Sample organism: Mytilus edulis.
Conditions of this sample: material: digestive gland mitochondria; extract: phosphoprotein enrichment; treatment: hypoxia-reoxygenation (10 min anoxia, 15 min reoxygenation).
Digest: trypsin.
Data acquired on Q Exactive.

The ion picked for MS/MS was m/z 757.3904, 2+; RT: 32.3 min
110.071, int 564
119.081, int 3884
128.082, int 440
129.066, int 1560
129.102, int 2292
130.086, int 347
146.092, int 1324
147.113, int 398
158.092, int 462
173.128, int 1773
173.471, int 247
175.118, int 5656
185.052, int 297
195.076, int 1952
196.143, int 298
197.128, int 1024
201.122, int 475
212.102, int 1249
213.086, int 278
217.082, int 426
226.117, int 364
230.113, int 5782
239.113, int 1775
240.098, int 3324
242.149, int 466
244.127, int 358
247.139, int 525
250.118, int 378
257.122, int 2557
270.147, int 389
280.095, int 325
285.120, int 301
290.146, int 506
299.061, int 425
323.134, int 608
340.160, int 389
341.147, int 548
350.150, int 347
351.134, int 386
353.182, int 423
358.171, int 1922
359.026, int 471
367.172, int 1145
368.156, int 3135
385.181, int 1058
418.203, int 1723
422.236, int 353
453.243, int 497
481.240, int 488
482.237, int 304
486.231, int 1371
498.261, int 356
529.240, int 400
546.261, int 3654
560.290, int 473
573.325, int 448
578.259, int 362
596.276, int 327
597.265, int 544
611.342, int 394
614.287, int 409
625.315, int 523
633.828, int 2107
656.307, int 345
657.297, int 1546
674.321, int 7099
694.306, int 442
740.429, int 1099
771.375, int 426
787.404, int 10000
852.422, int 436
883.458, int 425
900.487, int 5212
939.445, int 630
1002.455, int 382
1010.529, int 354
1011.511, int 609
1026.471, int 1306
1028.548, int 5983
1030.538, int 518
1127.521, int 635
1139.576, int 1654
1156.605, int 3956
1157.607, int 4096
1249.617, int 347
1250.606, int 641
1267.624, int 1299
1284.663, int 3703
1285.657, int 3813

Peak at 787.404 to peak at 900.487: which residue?
It works out to 113.083, which fits leucine or isoleucine (L/I) (residue mass 113.084).

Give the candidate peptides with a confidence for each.
1. TQQQQIIQQQDR (99%)

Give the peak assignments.
787.404: y6; 674.321: y5; 1028.548: y8; 230.113: b2; 175.118: y1; 900.487: y7; 1157.607: y9 13C; 1156.605: y9; 1285.657: y10 13C; 1284.663: y10; 546.261: y4; 257.122: internal QQ; 633.828: y10-H2O^2+; 358.171: b3; 418.203: y3; 1139.576: y9-NH3; 657.297: y5-NH3; 486.231: b4; 212.102: b2-H2O; 385.181: internal QQQ; 1011.511: y8-NH3; 341.147: b3-NH3; 597.265: b5-NH3; 290.146: y2; 242.149: internal QI; 158.092: y1-NH3; 883.458: y7-NH3; 614.287: b5; 529.240: y4-NH3; 340.160: b3-H2O; 1010.529: y8-H2O; 656.307: y5-H2O; 596.276: b5-H2O; 213.086: b2-NH3

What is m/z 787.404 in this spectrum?
What appears at m/z 787.404 is y6, namely the last 6 residues (IQQQDR), charge 1+.

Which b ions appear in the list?
b2, b3, b4 and b5.

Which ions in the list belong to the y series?
y1, y2, y3, y4, y5, y6, y7, y8, y9 and y10.